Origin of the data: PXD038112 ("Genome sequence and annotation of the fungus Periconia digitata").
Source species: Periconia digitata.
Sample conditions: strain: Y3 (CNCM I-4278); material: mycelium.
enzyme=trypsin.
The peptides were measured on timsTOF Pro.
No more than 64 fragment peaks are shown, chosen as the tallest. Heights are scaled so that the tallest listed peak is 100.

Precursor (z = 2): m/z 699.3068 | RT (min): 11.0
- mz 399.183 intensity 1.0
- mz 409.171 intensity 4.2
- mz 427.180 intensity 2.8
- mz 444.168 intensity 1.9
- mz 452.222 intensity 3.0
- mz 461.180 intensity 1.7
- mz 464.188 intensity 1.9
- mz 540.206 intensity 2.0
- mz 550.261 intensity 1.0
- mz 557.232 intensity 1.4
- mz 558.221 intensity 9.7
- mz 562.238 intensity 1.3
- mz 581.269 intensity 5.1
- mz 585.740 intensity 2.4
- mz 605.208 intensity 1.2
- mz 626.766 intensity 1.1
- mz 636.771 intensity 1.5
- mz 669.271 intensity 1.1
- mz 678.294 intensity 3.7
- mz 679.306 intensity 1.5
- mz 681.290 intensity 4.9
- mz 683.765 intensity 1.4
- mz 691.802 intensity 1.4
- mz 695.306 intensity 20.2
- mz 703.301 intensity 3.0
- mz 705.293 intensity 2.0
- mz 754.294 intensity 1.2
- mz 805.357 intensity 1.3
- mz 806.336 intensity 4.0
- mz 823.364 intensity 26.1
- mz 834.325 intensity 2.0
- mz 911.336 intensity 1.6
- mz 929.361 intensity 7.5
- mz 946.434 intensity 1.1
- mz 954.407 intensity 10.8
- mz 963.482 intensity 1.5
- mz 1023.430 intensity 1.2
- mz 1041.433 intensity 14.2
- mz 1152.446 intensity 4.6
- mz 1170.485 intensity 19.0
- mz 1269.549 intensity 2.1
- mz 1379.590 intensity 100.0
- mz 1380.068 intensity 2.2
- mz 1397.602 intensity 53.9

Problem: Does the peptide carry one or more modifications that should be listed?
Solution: No.

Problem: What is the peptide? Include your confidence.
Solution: QVESMQNEYNR
Chance of being right: 99%

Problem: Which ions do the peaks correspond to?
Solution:
427.180 b4-NH3+
452.222 y3+
461.180 internal SMQN
557.232 b5-H2O+
558.221 b5-NH3+
581.269 y4+
585.740 y9++
626.766 y10-NH3++
678.294 y5-NH3+
695.306 y5+
703.301 b6+
805.357 y6-H2O+
806.336 y6-NH3+
823.364 y6+
929.361 b8-NH3+
954.407 y7+
1023.430 y8-H2O+
1041.433 y8+
1152.446 y9-H2O+
1170.485 y9+
1269.549 y10+
1397.602 precursor+

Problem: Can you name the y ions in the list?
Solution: y3, y4, y5, y6, y7, y8, y9 and y10.